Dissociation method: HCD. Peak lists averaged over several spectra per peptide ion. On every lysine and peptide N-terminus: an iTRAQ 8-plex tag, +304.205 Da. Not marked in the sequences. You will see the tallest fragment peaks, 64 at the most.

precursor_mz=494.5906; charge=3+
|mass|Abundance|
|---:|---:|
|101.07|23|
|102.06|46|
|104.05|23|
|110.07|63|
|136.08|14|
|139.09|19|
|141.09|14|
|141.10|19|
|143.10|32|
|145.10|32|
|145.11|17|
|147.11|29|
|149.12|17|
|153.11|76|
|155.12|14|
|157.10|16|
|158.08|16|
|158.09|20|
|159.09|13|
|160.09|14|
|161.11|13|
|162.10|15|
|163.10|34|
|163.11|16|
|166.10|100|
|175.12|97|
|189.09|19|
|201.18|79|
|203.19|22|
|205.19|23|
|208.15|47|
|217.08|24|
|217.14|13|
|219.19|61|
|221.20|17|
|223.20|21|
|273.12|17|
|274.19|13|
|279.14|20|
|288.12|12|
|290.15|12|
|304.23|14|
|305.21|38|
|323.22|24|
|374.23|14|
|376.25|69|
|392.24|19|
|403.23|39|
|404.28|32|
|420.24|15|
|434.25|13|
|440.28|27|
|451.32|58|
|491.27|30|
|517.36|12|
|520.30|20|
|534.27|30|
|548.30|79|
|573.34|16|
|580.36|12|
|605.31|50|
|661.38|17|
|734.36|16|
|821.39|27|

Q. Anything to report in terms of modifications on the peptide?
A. Yes; deamidation on N2.

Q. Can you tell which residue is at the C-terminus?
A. R = arginine.

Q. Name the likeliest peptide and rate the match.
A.
#1 AN(deam)GLSEAMLDR (confidence 0.99)

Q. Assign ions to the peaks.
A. 175.12 (y1); 548.30 (b3); 376.25 (b1); 605.31 (y5); 102.06 (imm E); 403.23 (y3); 305.21 (intact tag); 534.27 (y4); 821.39 (y7); 104.05 (imm M); 520.30 (a3); 158.09 (y1-NH3); 273.12 (y2-NH3); 661.38 (b4); 734.36 (y6); 290.15 (y2); 288.12 (int SEA)

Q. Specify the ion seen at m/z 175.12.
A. Assignment for m/z 175.12: y1, i.e. the last residue (R), charge 1+.

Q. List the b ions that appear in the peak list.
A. b1, b3 and b4.